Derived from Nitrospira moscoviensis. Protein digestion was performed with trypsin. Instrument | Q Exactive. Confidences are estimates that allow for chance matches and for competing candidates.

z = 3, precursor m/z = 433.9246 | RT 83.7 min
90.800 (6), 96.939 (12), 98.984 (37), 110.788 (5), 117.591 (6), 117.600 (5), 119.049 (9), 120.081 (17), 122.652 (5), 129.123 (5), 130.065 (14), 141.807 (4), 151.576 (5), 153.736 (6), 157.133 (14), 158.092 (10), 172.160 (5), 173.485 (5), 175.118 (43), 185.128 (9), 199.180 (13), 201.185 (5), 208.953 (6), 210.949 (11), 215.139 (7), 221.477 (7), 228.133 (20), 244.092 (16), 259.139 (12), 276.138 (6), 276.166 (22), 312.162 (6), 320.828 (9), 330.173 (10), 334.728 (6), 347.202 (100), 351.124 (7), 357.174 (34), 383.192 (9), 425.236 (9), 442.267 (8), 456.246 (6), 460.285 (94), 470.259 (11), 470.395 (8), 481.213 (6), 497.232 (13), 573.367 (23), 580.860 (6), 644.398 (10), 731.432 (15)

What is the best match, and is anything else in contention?
LNELVSAILATR (confidence 99%)

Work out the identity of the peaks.
AI-CO internal at 157.13, y1-NH3 at 158.09, y1 at 175.12, AI internal at 185.13, b2 at 228.13, NE internal at 244.09, y2-NH3 at 259.14, y2 at 276.17, y3-NH3 at 330.17, y3 at 347.20, b3 at 357.17, a4 at 442.27, NELV internal at 456.25, y4 at 460.29, b4 at 470.26, y5 at 573.37, y6 at 644.40, y7 at 731.43

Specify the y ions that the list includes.
y1, y2, y3, y4, y5, y6 and y7.

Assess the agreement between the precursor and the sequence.
The expected m/z is 433.9259, making the error -2.9 ppm.

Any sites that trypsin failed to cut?
Zero missed sites.